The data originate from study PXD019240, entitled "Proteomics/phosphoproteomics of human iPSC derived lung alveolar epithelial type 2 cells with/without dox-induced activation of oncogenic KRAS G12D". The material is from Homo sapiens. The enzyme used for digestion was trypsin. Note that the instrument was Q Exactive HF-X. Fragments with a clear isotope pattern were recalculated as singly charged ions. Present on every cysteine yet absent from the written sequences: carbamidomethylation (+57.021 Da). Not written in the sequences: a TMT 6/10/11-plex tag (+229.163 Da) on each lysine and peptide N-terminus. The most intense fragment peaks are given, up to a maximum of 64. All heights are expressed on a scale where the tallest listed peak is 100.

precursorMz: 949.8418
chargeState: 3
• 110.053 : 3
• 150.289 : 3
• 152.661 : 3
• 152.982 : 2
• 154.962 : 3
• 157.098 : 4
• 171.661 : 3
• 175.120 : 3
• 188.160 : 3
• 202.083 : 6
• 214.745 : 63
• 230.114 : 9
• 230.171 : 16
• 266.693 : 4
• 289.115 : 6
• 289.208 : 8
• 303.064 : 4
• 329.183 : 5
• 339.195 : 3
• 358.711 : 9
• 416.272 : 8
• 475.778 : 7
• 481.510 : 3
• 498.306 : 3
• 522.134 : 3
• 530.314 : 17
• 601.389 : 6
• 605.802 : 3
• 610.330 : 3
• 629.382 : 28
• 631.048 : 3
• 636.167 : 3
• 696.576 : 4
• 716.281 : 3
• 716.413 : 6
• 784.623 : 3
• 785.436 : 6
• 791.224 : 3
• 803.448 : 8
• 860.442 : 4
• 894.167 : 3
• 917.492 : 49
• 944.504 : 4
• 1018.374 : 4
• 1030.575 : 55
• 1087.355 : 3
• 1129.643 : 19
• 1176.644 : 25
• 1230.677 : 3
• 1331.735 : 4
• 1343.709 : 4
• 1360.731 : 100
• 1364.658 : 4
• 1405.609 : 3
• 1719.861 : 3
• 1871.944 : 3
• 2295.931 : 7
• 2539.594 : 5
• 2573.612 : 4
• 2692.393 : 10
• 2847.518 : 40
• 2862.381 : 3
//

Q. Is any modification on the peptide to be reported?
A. Negative.

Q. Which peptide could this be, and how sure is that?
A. SVNVSSNLVTQEPSPEETSTKR 99%

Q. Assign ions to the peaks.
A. 1360.73 = y10, 1030.58 = b8, 917.49 = b7, 2847.52 = precursor, 629.38 = b4, 1176.64 = y8, 1129.64 = b9, 530.31 = b3, 230.17 = whole tag, 230.11 = int. TQ, 803.45 = b6, 416.27 = b2, 289.21 = a1, 475.78 = y6^2, 601.39 = a4, 202.08 = int. SN, 289.12 = int. SSN, 785.44 = b6-H2O, 716.41 = b5, 329.18 = int. VTQ, 1343.71 = y10-NH3, 266.69 = y2^2, 175.12 = y1